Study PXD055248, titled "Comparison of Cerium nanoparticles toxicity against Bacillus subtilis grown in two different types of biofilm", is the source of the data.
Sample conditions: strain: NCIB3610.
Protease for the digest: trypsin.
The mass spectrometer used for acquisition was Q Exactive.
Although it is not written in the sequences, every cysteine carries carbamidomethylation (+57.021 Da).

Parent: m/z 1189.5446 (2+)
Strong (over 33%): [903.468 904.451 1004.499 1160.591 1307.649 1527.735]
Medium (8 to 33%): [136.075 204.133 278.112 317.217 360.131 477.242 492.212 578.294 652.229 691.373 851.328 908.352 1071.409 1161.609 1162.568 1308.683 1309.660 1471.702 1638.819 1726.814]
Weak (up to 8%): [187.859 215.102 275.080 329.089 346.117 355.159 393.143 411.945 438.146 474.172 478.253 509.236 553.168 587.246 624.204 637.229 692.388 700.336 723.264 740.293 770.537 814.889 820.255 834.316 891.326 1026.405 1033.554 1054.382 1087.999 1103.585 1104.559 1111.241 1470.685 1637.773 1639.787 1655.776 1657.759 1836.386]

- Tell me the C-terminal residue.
  Lysine, symbol K.

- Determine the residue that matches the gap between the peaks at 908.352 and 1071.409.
  They sit 163.057 apart, and that matches tyrosine (Y) (residue mass 163.063).

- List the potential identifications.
  VDYNCAQGYFGVTPDLTCLGK, 99%

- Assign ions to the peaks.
  903.468 [y8]; 1004.499 [y9]; 1160.591 [y11]; 1527.735 [y14]; 1307.649 [y12]; 578.294 [y5]; 477.242 [y4]; 136.075 [imm Y]; 691.373 [y6]; 204.133 [y2]; 1726.814 [y16]; 851.328 [b7]; 652.229 [b5]; 278.112 [int YN]; 492.212 [b4]; 908.352 [b8]; 317.217 [y3]; 1071.409 [b9]; 360.131 [int CAQ]; 1655.776 [y15]; 1103.585 [y10]; 275.080 [int NC]; 834.316 [b7-NH3]; 723.264 [b6]; 1054.382 [b9-NH3]; 346.117 [int NCA]; 587.246 [int PDLTC]; 474.172 [int NCAQ]; 215.102 [b2]; 1637.773 [y15-H2O]; 553.168 [int DYNC]; 891.326 [b8-NH3]

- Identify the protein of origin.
  Glutamate-1-semialdehyde 2,1-aminomutase (hemL, P30949), residues 248 to 268.

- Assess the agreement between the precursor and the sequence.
  Theoretical m/z 1189.5432; mass error +1.2 ppm.

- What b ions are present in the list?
  b2, b4, b5, b6, b7, b8 and b9.